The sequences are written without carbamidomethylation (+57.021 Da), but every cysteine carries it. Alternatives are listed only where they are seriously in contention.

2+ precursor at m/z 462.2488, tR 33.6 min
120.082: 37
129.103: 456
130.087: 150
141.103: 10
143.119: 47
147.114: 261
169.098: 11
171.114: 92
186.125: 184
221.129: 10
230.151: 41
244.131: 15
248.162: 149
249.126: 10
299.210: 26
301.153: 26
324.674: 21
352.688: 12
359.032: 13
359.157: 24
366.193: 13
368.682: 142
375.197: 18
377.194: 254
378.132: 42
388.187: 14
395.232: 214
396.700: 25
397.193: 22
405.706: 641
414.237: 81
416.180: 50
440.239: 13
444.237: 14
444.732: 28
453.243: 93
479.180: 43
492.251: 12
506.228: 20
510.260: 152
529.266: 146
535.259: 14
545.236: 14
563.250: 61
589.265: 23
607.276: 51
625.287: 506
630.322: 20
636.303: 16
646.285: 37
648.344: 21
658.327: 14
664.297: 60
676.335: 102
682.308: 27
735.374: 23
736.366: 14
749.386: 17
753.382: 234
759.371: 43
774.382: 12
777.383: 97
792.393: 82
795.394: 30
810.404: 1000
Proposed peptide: LGKDDFTK
Conf.: 0.99
Mods: none; Formula: C41H66N10O14; Precursor error: +7.6 ppm; Source protein: Dihydropyrimidinase (DPYS, Q14117); Position in protein: 337-344; Precursor neutral mass: 922.483 Da; Residues whose order the peaks leave open: none
Marked peaks: y7 = 810.404 | y7++ = 405.706 | y5 = 625.287 | y1-H2O = 129.103 | y1 = 147.114 | y6++ = 377.194 | y6 = 753.382 | y3 = 395.232 | int. GK = 186.125 | y4 = 510.260 | y1-NH3 = 130.087 | y2 = 248.162 | b5 = 529.266 | y6-NH3++ = 368.682 | b6 = 676.335 | b7 = 777.383 | prec-H2O++ = 453.243 | b2 = 171.114 | y7-H2O = 792.393 | b4 = 414.237 | y5-H2O = 607.276 | int. GKDD = 416.180 | a2 = 143.119 | b7-H2O = 759.371 | int. DDFT = 479.180 | int. DDF = 378.132 | y2-H2O = 230.151 | imm. F = 120.082 | b3 = 299.210 | int. GKD = 301.153 | y7-H2O++ = 396.700 | int. KDD = 359.157 | y6-H2O = 735.374 | y7-NH3++ = 397.193 | a6 = 648.344 | int. KDDF = 506.228 | a7 = 749.386 | int. KD = 244.131 | b6-H2O = 658.327 | y4-H2O = 492.251 | int. FT-CO = 221.129 | int. FT = 249.126

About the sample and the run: Sample organism: Homo sapiens. Fragmentation: HCD.